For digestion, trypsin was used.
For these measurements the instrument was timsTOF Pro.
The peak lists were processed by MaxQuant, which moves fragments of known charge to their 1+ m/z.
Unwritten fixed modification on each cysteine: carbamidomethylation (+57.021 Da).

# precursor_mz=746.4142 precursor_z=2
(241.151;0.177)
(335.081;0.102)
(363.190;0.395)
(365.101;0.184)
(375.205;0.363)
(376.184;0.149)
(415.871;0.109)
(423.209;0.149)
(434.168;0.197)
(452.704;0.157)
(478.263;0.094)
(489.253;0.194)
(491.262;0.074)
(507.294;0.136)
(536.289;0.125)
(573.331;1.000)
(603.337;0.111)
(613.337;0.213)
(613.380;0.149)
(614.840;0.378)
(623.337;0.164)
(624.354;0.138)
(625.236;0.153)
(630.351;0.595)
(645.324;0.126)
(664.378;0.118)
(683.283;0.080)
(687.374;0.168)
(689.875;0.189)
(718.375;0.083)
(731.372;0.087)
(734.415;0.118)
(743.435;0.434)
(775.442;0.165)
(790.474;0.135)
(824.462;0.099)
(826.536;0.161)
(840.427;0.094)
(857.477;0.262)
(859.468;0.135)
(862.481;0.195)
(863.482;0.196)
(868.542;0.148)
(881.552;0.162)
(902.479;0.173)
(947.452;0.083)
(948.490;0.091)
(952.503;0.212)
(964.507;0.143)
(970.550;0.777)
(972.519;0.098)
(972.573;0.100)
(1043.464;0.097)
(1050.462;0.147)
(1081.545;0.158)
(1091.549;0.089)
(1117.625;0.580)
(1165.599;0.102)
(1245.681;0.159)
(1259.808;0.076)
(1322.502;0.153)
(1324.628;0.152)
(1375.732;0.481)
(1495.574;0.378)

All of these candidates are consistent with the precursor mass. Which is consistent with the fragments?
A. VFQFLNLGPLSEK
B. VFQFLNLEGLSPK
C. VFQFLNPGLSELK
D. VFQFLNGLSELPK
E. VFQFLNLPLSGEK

A, that is, VFQFLNLGPLSEK.

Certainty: 99%
Assignments: 363.190 = y3, 375.205 = b3, 536.289 = internal-FQFL, 573.331 = y5, 614.840 = y11-NH3++, 623.337 = y11++, 630.351 = y6, 743.435 = y7, 857.477 = y8, 862.481 = b7, 863.482 = b7 isotope, 902.479 = b8-NH3, 970.550 = y9, 1117.625 = y10, 1245.681 = y11, 1375.732 = y12-NH3